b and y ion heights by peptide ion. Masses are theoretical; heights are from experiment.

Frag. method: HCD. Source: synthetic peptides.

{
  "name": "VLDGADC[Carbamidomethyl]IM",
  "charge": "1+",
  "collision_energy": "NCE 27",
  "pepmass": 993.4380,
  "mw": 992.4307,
  "peakList": {"213.160": [12, "b2"], "328.187": [13, "b3"], "423.173": [12, "y3"], "456.245": [16, "b5"], "538.200": [20, "y4"], "571.272": [41, "b6"], "731.303": [100, "b7"], "781.286": [20, "y7"], "844.387": [36, "b8"]}
}

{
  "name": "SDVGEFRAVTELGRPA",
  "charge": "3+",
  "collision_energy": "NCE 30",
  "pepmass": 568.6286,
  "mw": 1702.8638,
  "peakList": {"187.108": [13, "y2"], "203.066": [19, "b2"], "302.135": [4, "b3"], "343.209": [1, "y3"], "359.156": [2, "b4"], "372.206": [1, "y7^2"], "400.230": [15, "y4"], "431.706": [1, "b8^2"], "513.314": [11, "y5"], "535.309": [3, "y10^2"], "608.844": [25, "y11^2"], "642.357": [7, "y6"], "673.365": [13, "y12^2"], "701.875": [100, "y13^2"], "743.405": [12, "y7"], "751.410": [41, "y14^2"], "808.923": [6, "y15^2"], "862.405": [4, "b8"], "913.510": [1, "y9"], "961.474": [2, "b9"], "1191.564": [2, "b11"]}
}

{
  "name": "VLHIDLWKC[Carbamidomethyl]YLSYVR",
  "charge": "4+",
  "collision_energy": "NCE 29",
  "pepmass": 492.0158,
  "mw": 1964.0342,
  "peakList": {"175.119": [11, "y1"], "213.160": [2, "b2"], "219.129": [2, "y3^2"], "262.645": [3, "y4^2"], "274.187": [18, "y2"], "289.668": [3, "b5^2"], "346.211": [1, "b6^2"], "350.219": [12, "b3"], "389.211": [1, "b9^3"], "437.251": [29, "y3"], "439.250": [1, "b7^2"], "463.245": [1, "y10^3"], "463.303": [4, "b4"], "503.298": [1, "b8^2"], "510.271": [1, "b12^3"], "524.283": [100, "y4"], "544.781": [7, "y8^2"], "578.330": [11, "b5"], "583.313": [12, "b9^2"], "584.968": [2, "y13^3"], "622.663": [1, "y14^3"], "637.367": [5, "y5"], "637.821": [1, "y9^2"], "664.845": [12, "b10^2"], "691.414": [11, "b6"], "694.363": [1, "y10^2"], "751.877": [1, "y11^2"], "800.430": [2, "y6"], "808.419": [1, "y12^2"], "877.493": [9, "b7"], "960.461": [3, "y7"], "1005.588": [3, "b8"], "1088.556": [1, "y8"]}
}

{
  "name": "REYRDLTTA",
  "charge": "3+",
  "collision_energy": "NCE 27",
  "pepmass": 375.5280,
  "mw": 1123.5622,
  "peakList": {"191.103": [24, "y2"], "286.151": [7, "b2"], "303.161": [6, "b4^2"], "360.675": [100, "b5^2"], "417.217": [41, "b6^2"], "449.214": [2, "b3"], "467.741": [87, "b7^2"], "518.265": [63, "b8^2"], "833.426": [1, "b6"]}
}

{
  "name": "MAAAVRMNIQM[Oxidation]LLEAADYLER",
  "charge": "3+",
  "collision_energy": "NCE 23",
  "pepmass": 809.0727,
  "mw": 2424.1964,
  "peakList": {"175.119": [7, "y1"], "203.085": [10, "b2"], "274.122": [7, "b3"], "304.162": [6, "y2"], "345.159": [7, "b4"], "417.246": [6, "y3"], "444.228": [3, "b5"], "479.752": [3, "b9^2"], "540.272": [4, "y9^2"], "543.781": [12, "b10^2"], "580.309": [11, "y4"], "600.329": [4, "b6"], "617.299": [100, "b11^2"], "670.332": [4, "y11^2"], "673.841": [55, "b12^2"], "695.336": [28, "y5"], "730.383": [24, "b13^2"], "734.361": [7, "y12^2"], "766.373": [43, "y6"], "794.904": [27, "b14^2"], "830.423": [12, "b15^2"], "837.410": [59, "y7"], "845.412": [5, "b8"], "913.445": [3, "y15^2"], "958.496": [22, "b9"], "966.453": [67, "y8"], "991.495": [12, "y16^2"], "1041.030": [8, "y17^2"], "1076.548": [7, "y18^2"], "1079.537": [38, "y9"], "1086.555": [15, "b10"], "1112.067": [7, "y19^2"], "1147.585": [6, "y20^2"], "1192.621": [13, "y10"], "1233.590": [8, "b11"], "1339.656": [5, "y11"], "1346.674": [7, "b12"]}
}

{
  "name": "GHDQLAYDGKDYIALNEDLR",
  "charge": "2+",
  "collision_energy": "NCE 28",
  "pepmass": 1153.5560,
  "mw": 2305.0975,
  "peakList": {"175.119": [9, "y1"], "195.088": [8, "b2"], "288.203": [100, "y2"], "310.115": [9, "b3"], "403.230": [6, "y3"], "438.173": [23, "b4"], "551.257": [56, "b5"], "622.294": [57, "b6"], "646.315": [22, "y5"], "759.400": [10, "y6"], "785.358": [34, "b7"], "830.437": [49, "y7"], "900.385": [66, "b8"], "943.521": [11, "y8"], "957.406": [7, "b9"], "999.002": [54, "y17^2"], "1056.516": [48, "y18^2"], "1085.501": [17, "b10"], "1106.584": [45, "y9"], "1200.528": [29, "b11"], "1221.611": [32, "y10"], "1349.706": [9, "y11"], "1363.591": [9, "b12"], "1406.727": [59, "y12"], "1476.675": [17, "b13"], "1521.754": [20, "y13"], "1684.818": [18, "y14"]}
}

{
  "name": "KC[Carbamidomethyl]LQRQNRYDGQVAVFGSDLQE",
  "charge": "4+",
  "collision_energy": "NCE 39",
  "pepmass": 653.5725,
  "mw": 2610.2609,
  "peakList": {"148.060": [60, "y1"], "276.119": [17, "y2"], "516.588": [31, "b12^3"], "542.793": [5, "b8^2"], "549.611": [18, "b13^3"], "573.290": [19, "b14^3"], "681.838": [47, "b10^2"], "710.349": [11, "b11^2"], "774.378": [80, "b12^2"], "823.913": [40, "b13^2"], "859.431": [100, "b14^2"], "908.965": [49, "b15^2"], "982.500": [7, "b16^2"], "1011.010": [6, "b17^2"], "1112.040": [22, "b19^2"]}
}

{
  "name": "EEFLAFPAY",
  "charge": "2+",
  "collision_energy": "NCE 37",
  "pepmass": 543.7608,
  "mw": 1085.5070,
  "peakList": {"182.081": [100, "y1"], "253.118": [21, "y2"], "259.092": [23, "b2"], "350.171": [43, "y3"], "406.161": [27, "b3"], "519.245": [9, "b4"], "590.282": [14, "b5"]}
}

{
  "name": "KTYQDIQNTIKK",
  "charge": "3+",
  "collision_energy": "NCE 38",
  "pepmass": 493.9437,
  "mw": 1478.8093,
  "peakList": {"147.113": [27, "y1"], "230.150": [10, "b2"], "275.208": [53, "y2"], "388.292": [15, "y3"], "393.213": [14, "b3"], "422.766": [2, "y7^2"], "439.224": [5, "b7^2"], "489.340": [18, "y4"], "521.272": [12, "b4"], "603.382": [37, "y5"], "636.299": [100, "b5"], "731.441": [23, "y6"], "749.383": [16, "b6"], "844.525": [6, "y7"], "877.441": [3, "b7"], "959.552": [12, "y8"], "1087.611": [4, "y9"]}
}

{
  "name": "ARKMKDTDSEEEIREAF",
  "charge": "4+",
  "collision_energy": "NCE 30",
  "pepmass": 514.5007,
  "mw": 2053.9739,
  "peakList": {"166.086": [94, "y1"], "228.146": [3, "b2"], "237.123": [8, "y2"], "308.192": [6, "b5^2"], "318.179": [3, "y5^2"], "345.175": [4, "b9^3"], "356.240": [2, "b3"], "365.705": [7, "b6^2"], "382.701": [1, "y6^2"], "388.189": [5, "b10^3"], "416.229": [11, "b7^2"], "431.203": [5, "b11^3"], "447.222": [2, "y7^2"], "473.742": [50, "b8^2"], "487.281": [5, "b4"], "517.258": [68, "b9^2"], "522.267": [52, "y4"], "563.946": [15, "b14^3"], "581.780": [100, "b10^2"], "606.960": [76, "b15^3"], "609.953": [3, "y15^3"], "630.639": [74, "b16^3"], "635.351": [69, "y5"], "646.301": [55, "b11^2"], "710.822": [35, "b12^2"], "730.403": [4, "b6"], "764.394": [43, "y6"], "845.415": [2, "b14^2"], "893.436": [17, "y7"], "909.936": [6, "b15^2"], "946.477": [4, "b8"]}
}

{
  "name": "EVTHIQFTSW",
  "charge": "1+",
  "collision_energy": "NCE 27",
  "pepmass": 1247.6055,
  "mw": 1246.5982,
  "peakList": {"467.225": [71, "b4"], "580.309": [100, "b5"], "668.304": [6, "y5"], "708.367": [71, "b6"], "781.388": [4, "y6"], "855.436": [71, "b7"], "918.447": [25, "y7"], "956.484": [36, "b8"], "1019.495": [15, "y8"], "1043.516": [26, "b9"]}
}

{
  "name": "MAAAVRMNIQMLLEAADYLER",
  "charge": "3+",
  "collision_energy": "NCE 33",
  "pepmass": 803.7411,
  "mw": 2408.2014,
  "peakList": {"175.119": [43, "y1"], "203.085": [23, "b2"], "274.122": [18, "b3"], "304.162": [11, "y2"], "423.210": [10, "b8^2"], "479.752": [10, "b9^2"], "543.781": [76, "b10^2"], "580.309": [42, "y4"], "600.329": [22, "b6"], "609.301": [36, "b11^2"], "665.843": [9, "b12^2"], "695.336": [29, "y5"], "766.373": [66, "y6"], "837.410": [79, "y7"], "845.412": [21, "b8"], "958.496": [34, "b9"], "966.453": [100, "y8"], "1053.531": [10, "b19^2"], "1068.551": [9, "y18^2"], "1079.537": [69, "y9"], "1086.555": [45, "b10"], "1104.069": [11, "y19^2"], "1192.621": [18, "y10"], "1217.595": [31, "b11"], "1323.661": [12, "y11"], "1330.679": [11, "b12"]}
}

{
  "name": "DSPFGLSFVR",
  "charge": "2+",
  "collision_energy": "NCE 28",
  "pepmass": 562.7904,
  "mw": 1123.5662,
  "peakList": {"175.119": [2, "y1"], "203.066": [4, "b2"], "274.187": [1, "y2"], "300.119": [1, "b3"], "413.235": [1, "y7^2"], "421.256": [2, "y3"], "447.187": [1, "b4"], "461.761": [100, "y8^2"], "504.209": [1, "b5"], "505.277": [2, "y9^2"], "508.288": [12, "y4"], "617.293": [1, "b6"], "621.372": [4, "y5"], "678.393": [25, "y6"], "704.325": [1, "b7"], "825.462": [11, "y7"], "851.393": [1, "b8"], "922.515": [7, "y8"], "950.462": [1, "b9"]}
}

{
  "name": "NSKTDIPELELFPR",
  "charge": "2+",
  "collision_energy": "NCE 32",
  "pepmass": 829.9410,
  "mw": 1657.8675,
  "peakList": {"175.119": [1, "y1"], "202.082": [3, "b2"], "272.172": [5, "y2"], "330.177": [5, "b3"], "419.240": [3, "y3"], "431.225": [5, "b4"], "500.777": [1, "y8^2"], "532.324": [6, "y4"], "546.252": [12, "b5"], "659.336": [12, "b6"], "661.367": [2, "y5"], "729.404": [9, "y12^2"], "772.920": [2, "y13^2"], "774.451": [6, "y6"], "903.493": [3, "y7"], "998.515": [1, "b9"], "1000.546": [100, "y8"], "1113.630": [16, "y9"], "1127.558": [1, "b10"], "1228.657": [17, "y10"], "1329.705": [27, "y11"], "1457.800": [2, "y12"]}
}